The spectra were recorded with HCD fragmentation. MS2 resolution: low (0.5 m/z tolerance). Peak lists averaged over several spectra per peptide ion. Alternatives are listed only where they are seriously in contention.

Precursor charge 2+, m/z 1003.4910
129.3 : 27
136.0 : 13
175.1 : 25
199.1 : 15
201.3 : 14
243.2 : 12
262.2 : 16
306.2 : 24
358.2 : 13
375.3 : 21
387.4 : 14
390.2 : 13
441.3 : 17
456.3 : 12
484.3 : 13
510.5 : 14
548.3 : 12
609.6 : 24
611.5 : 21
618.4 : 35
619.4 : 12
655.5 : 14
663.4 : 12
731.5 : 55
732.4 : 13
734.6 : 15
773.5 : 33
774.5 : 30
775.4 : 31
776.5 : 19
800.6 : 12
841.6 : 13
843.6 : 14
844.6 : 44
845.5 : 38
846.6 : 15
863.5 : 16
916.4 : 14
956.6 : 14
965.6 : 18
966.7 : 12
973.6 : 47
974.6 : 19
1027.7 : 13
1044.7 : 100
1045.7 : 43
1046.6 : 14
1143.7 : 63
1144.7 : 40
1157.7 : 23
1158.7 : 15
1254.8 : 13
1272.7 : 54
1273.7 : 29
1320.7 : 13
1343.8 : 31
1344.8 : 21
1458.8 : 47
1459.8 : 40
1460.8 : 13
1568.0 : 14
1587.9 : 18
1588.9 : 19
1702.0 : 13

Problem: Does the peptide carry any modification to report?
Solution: Yes. Reportable: oxidation on M3.

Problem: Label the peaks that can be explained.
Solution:
175.1: y1
262.2: y2
375.3: y3
618.4: y5
731.5: y6
844.6: y7
973.6: y8
1044.7: y9
1143.7: y10
1272.7: y11
1343.8: y12
1458.8: y13
1587.9: y14
306.2: b3
548.3: b5
663.4: b6
863.5: b8
358.2: y3-NH3
956.6: y8-NH3
1027.7: y9-NH3
1254.8: y11-H2O
619.4: y5 M+1
732.4: y6 M+1
974.6: y8 M+1
1045.7: y9 M+1
1144.7: y10 M+1
1273.7: y11 M+1
1344.8: y12 M+1
1459.8: y13 M+1
1588.9: y14 M+1

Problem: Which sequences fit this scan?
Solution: ASM[Oxidation]LEDAEVAEILNEISR (confidence 99%)

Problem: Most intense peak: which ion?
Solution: m/z 1044.7 is assigned as y9, that is, the last 9 residues (AEILNEISR), charge 1+.

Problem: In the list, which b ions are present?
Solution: b3, b5, b6 and b8.

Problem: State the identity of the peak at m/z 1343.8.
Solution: The peak at m/z 1343.8 is the ion y12, which here means the last 12 residues (AEVAEILNEISR), charge 1+.

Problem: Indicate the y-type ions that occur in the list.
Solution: y1, y2, y3, y5, y6, y7, y8, y9, y10, y11, y12, y13 and y14.